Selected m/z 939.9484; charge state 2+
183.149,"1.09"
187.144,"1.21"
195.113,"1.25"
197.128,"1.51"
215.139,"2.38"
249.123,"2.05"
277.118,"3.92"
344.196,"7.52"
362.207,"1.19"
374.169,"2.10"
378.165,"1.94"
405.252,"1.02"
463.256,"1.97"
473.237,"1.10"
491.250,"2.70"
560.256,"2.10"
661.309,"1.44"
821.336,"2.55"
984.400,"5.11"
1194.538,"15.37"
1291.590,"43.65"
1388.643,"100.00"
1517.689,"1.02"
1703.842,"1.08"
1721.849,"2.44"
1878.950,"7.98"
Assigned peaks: a2 at 187.144; internal-PP at 195.113; b2-H2O at 197.128; b2 at 215.139; internal-TF at 249.123; internal-FE at 277.118; b3-H2O at 344.196; b3 at 362.207; internal-FEP at 374.169; internal-TFE at 378.165; internal-PPPI at 405.252; a4 at 463.256; b4-H2O at 473.237; b4 at 491.250; y5 at 560.256; y6 at 661.309; y7 at 821.336; y8 at 984.400; y10 at 1194.538; y11 at 1291.590; y12 at 1388.643; y13 at 1517.689
Proposed sequence: LTFEPPPIYC(cam)TPC(cam)GAR [confident, 99%]
Elemental formula: C84H127N21O24S2
Monoisotopic mass: 1877.8804 Da

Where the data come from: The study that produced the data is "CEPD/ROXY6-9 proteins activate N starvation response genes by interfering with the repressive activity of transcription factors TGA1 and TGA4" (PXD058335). The sample originates from Arabidopsis thaliana. Sample details: strain: Col-0; material: root; treatment: biotin 150 µM, 1 h; extract: streptavidin pull-down of biotinylated proteins. Enzymatic digestion was performed using trypsin. Run on Q Exactive HF. The peak lists were processed by MaxQuant, which moves fragments of known charge to their 1+ m/z.